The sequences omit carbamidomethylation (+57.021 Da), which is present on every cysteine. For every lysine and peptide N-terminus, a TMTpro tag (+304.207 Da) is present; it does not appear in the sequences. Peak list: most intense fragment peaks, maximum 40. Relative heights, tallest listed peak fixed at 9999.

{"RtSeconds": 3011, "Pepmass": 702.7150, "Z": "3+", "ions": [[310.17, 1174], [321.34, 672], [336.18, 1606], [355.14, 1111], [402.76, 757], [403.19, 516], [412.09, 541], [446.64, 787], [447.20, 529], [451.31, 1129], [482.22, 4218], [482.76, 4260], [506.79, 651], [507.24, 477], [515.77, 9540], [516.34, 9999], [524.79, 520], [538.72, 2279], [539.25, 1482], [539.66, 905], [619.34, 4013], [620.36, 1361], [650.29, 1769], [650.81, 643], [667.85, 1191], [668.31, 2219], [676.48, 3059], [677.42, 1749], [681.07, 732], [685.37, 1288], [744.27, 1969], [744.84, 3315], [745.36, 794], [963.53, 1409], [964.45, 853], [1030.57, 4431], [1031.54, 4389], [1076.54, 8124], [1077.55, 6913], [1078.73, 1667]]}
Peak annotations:
451.31: y1
619.34: y3
310.17: y3^2+
676.48: y4
402.76: y5^2+
1030.57: y7
515.77: y7^2+
963.53: b7
482.22: b7^2+
1076.54: b8
538.72: b8^2+
744.84: b12^2+
506.79: y7-H2O^2+
620.36: y3 iso1
677.42: y4 iso1
964.45: b7 iso1
1077.55: b8 iso1
Leading candidate: TGEDGQALPEQGPAK
Certainty: 90%
Other possibilities: none in contention
Modifications: only the fixed ones | Molecular formula: C78[13C]14H150N20[15N]4O31 | Monoisotopic mass: 2105.1250 Da | Intensity explained: 58% | Bond coverage: 6 of 14 | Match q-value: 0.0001 | Organism: Streptomyces formicae | Measured neutral mass: 2105.123 Da | Order not fixed by the main ion series: T1-A7, P9-E10, P13-A14

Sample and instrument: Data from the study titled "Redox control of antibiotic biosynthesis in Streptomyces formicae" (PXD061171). Sample organism: Streptomyces formicae. Conditions of this sample: material: whole-cell biomass; medium: SFM agar; time: 5 days growth. Proteolysis: trypsin. Fragment spectra were generated by CID and measured on Orbitrap Eclipse. Expect fragment mass errors of up to 0.5 m/z.